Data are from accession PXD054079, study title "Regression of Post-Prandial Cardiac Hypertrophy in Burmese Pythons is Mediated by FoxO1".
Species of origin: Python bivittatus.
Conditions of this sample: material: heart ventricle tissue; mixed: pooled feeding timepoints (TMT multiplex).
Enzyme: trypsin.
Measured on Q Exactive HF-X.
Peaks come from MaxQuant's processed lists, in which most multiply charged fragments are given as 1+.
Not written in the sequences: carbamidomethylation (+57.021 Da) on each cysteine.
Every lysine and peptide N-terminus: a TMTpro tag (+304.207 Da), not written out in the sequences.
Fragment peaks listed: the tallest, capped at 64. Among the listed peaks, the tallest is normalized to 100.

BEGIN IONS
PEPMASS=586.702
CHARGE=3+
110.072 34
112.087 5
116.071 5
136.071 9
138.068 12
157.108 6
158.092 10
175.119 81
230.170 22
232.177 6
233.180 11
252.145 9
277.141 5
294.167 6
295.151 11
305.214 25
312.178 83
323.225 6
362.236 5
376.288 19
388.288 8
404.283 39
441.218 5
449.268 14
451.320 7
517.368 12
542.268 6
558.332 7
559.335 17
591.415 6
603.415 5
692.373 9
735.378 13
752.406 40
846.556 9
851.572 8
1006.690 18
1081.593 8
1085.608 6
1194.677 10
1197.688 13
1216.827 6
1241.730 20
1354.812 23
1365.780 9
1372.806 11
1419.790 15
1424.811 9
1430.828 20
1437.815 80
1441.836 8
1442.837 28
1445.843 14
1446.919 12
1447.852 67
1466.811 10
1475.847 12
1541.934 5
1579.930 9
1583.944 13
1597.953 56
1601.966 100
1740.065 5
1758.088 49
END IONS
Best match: VIGKPLTEHR, firm
Modifications: only the fixed ones
Formula: C67[13C]14H138N18[15N]4O20
Calculated mass: 1757.0809 Da
Explained intensity: 44%
Backbone bonds with an ion: 7 of 9
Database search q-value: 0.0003
Protein's organism: Python bivittatus
Identified fragments: 110.072 Imm-H | 112.087 Imm-R-NH3 | 157.108 y1-H2O | 158.092 y1-NH3 | 175.119 y1 | 294.167 y2-H2O | 295.151 y2-NH3 | 305.214 whole tag | 312.178 y2 | 376.288 a1 | 404.283 b1 | 441.218 y3 | 517.368 b2 | 542.268 y4 | 603.415 internal IGK | 735.378 y6-NH3 | 752.406 y6 | 1006.690 b4 | 1216.827 b6 | 1241.730 y8 | 1354.812 y9 | 1446.919 b8 | 1758.088 prec